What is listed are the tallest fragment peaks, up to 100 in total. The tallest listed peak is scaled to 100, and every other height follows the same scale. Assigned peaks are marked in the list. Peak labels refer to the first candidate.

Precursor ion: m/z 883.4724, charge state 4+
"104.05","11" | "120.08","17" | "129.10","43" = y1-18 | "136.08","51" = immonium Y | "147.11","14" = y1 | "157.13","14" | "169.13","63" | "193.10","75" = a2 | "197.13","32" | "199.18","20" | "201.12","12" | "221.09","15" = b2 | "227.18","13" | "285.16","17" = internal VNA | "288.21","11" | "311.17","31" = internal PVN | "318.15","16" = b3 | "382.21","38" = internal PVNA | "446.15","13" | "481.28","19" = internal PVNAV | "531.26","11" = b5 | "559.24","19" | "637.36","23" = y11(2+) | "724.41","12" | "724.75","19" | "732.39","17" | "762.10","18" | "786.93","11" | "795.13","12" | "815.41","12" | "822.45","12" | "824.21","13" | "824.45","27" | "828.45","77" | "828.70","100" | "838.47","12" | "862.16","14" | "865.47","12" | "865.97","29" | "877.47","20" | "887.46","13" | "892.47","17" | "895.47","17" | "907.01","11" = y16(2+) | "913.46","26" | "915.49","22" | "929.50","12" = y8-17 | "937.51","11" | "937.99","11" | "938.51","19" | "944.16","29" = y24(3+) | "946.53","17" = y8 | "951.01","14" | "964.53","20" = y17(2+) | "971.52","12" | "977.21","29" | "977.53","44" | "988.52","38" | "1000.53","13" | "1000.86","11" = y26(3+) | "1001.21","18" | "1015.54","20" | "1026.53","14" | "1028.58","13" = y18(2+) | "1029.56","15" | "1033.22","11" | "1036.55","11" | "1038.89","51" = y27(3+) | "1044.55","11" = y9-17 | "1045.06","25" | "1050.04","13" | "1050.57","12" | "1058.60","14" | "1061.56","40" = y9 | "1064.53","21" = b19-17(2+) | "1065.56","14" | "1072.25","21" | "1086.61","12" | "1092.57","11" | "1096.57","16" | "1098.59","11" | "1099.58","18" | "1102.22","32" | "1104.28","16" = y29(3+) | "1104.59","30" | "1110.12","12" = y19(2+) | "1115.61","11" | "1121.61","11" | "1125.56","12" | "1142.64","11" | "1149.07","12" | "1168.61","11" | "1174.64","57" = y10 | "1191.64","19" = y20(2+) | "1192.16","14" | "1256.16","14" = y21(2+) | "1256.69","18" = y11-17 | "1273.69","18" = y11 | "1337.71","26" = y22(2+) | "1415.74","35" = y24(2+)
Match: GYPVNAVGVYEYYKDIVDVLVLDNSDINKKK
Conf.: 0.99
PTMs: none; Formula: C162H252N38O50; Calculated mass: 3529.8345 Da; Precursor mass error: +7.4 ppm; Intensity explained: 38%; Bonds covered: 17 of 30; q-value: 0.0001; From protein: 2-phospho-L-lactate transferase (cofD, Q6M067)

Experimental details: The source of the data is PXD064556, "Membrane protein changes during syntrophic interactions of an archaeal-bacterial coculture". The study covers Nitratidesulfovibrio vulgaris str. Hildenborough and Methanococcus maripaludis S2. The sample: treatment: monoculture; material: whole cells; medium: CCMA medium, anaerobic, 37 °C; time: stationary phase. Proteins were subjected to digestion with trypsin. Instrument and fragmentation method: Orbitrap Exploris 480, HCD.